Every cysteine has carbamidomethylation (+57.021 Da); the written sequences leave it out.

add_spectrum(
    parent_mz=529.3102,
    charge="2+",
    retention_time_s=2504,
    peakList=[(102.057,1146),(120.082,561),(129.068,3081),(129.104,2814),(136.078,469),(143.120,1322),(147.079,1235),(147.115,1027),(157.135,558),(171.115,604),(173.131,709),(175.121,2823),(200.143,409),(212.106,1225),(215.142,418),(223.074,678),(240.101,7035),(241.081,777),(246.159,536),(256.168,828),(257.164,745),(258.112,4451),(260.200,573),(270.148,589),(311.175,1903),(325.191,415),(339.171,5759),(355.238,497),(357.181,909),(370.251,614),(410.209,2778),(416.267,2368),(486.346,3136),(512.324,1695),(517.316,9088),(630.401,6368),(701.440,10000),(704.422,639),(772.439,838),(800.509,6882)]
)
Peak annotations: y1 +R at 175.121; y2 +A at 246.159; y4 +GL at 416.267; y5 +T at 517.316; y6 +I at 630.401; y7 +A at 701.440; y8 +V at 800.509; b2 +EQ at 258.112; b3 +V at 357.181; b2-H2O at 240.101; b3-H2O at 339.171; b4-H2O at 410.209; a1 at 102.057; int(VA-CO) at 143.120; int(VA) at 171.115; int(IT) at 215.142
Interpretation: EQVAITGLAR
How sure: firm
Runners-up: n/a
Elemental formula: C45H80N14O15; Error: +12.4 ppm; Explained intensity: 71%; Backbone bonds with an ion: 7 of 9; Measured neutral mass: 1056.606 Da; Residues the ladder does not order: E1-Q2, G7-L8

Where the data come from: Recorded for this sample: material: bacterial cells; medium: meat simulation medium; time: exponential growth phase. The digestion used trypsin. The instrument in this experiment was Q Exactive HF-X; ions were fragmented by HCD.